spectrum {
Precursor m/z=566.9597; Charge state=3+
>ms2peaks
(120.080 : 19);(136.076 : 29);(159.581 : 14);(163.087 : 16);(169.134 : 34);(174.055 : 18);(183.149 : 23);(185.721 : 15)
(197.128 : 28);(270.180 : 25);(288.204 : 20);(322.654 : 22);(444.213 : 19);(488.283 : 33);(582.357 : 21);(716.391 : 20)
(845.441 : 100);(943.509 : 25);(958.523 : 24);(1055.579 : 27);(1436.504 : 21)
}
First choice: QSQAQTPIEDLAELR
Reliability: 90%
PTMs: none; Chemical formula: C71H119N21O27; Precursor mass error: -0.7 ppm; Backbone bonds with an ion: 6 of 14; Order taken from the database: Q1-T6, D10-L11, A12-E13, L14-R15
Annotated peaks: 288.204 y2, 488.283 y4, 716.391 y6, 845.441 y7, 958.523 y8, 1055.579 y9

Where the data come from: Species in the dataset: Spodoptera frugiperda and Trichoplusia ni. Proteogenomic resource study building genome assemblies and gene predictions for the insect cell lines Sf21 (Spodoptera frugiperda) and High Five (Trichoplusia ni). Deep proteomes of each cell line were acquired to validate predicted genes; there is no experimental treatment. Experimental condition: strain: High Five; material: cells; extract: tryptic peptides, high pH reversed-phase prefractionated; method: MaxQuant Andromeda peak list, HCD FTMS. Proteolysis: trypsin. Multiply charged fragments may be listed at their singly charged m/z, since the data were charge-deconvoluted.